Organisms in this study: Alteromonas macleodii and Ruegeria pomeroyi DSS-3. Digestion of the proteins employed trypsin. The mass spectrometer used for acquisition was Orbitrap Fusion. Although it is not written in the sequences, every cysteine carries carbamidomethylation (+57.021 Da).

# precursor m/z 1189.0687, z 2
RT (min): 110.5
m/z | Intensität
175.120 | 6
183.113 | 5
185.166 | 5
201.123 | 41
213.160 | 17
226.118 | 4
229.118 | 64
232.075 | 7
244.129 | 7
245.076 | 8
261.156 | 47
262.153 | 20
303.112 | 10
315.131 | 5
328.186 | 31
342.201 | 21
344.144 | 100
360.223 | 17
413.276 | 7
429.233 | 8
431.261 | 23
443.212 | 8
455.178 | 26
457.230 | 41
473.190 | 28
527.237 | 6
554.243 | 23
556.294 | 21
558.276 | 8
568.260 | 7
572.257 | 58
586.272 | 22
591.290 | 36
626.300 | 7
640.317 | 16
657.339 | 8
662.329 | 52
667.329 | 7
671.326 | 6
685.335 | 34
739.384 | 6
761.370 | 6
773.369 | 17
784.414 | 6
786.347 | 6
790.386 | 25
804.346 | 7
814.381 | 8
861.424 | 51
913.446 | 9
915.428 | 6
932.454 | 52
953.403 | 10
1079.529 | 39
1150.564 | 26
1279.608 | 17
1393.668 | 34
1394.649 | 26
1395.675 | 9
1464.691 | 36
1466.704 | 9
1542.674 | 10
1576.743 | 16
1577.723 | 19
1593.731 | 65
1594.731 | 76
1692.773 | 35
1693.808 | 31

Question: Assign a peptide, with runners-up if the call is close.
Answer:
  VEDLDLVEANEAFAAQACAVNK	very strong, 99%

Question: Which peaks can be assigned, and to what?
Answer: y(2) (261.156), y(3) (360.223), y(4) (431.261), y(5) (591.290), y(6) (662.329), y(7) (790.386), y(8) (861.424), y(9) (932.454), y(10) (1079.529), y(11) (1150.564), y(12) (1279.608), y(13) (1393.668), y(14) (1464.691), y(15) (1593.731), b(2) (229.118), b(3) (344.144), b(4) (457.230), b(5) (572.257), b(6) (685.335), b(7) (784.414), b(8) (913.446), y(2)-NH3 (244.129), y(7)-NH3 (773.369), y(9)-NH3 (915.428), b(5)-H2O (554.243), b(6)-H2O (667.329), a(2) (201.123), a(4) (429.233), int. LV-CO (185.166), int. LV (213.160), int. AC (232.075), int. ED (245.076), int. ACA (303.112), int. EAN (315.131), int. DLV (328.186), int. LDL (342.201), int. EDLD (473.190), y(15)+i (1594.731)